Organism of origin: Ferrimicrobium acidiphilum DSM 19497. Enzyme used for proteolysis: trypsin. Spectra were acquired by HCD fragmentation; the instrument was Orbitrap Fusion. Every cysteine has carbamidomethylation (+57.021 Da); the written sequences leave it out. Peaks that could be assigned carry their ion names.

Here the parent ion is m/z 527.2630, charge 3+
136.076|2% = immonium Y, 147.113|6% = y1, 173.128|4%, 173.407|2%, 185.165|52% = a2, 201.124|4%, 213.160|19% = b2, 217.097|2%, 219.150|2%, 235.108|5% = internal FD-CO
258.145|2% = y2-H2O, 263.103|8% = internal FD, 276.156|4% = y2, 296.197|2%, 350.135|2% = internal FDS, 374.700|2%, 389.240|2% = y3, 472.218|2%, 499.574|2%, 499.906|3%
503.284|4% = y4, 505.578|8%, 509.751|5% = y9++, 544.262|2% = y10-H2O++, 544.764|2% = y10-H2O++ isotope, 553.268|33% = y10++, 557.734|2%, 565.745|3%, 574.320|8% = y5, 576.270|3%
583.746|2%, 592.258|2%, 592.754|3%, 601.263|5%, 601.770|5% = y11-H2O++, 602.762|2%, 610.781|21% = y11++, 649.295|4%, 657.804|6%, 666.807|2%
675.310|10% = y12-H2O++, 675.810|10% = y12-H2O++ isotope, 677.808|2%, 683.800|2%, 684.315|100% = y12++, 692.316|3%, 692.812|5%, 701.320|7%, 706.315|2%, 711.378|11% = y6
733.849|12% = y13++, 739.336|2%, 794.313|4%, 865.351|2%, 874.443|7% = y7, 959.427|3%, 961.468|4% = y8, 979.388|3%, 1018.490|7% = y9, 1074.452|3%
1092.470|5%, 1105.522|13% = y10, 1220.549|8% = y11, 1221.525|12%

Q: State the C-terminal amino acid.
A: The residue is lysine (K).

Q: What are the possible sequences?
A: {"LVFDSGSYHANLEK": "99%"}

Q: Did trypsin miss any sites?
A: None were missed.

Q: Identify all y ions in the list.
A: y1, y2, y3, y4, y5, y6, y7, y8, y9, y10, y11, y12 and y13.

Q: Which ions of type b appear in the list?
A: b2.

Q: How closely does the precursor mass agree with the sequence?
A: The deviation from the calculated m/z of 527.2632 is -0.4 ppm.